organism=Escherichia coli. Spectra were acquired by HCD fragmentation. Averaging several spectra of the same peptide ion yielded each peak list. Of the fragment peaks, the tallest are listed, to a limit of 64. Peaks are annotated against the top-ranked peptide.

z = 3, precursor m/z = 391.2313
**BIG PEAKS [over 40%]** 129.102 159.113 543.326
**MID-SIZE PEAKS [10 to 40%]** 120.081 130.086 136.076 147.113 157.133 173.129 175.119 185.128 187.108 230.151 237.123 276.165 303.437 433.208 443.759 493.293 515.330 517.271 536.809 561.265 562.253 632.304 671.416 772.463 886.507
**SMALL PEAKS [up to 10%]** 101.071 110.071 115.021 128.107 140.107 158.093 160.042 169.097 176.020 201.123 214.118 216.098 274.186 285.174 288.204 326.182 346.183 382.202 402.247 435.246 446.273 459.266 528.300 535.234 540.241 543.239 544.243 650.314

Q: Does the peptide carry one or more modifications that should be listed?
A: Modifications to report: none.

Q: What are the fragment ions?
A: 175.119 = y1 +R, 288.204 = y2 +I, 446.273 = y4 +GT, 543.326 = y5 +P, 671.416 = y6 +K, 772.463 = y7 +T, 886.507 = y8 +N, 443.759 = y8(2+), 493.293 = y9(2+) +V, 536.809 = y10(2+) +S, 187.108 = b2 +VS, 158.093 = y1-NH3, 435.246 = y8-NH3(2+), 528.300 = y10-NH3(2+), 169.097 = b2-H2O, 159.113 = a2, 214.118 = internal-VN, 216.098 = internal-NT, 230.151 = internal-TK

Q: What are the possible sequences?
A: VSVNTKPGTIR
Posterior probability: 99%

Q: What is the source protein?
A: Glycosyl hydrolase DigH (digH, P64426), residues 165 to 175.

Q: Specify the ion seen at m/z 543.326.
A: The signal at m/z 543.326 corresponds to y5, namely the last 5 residues (PGTIR), charge 1+.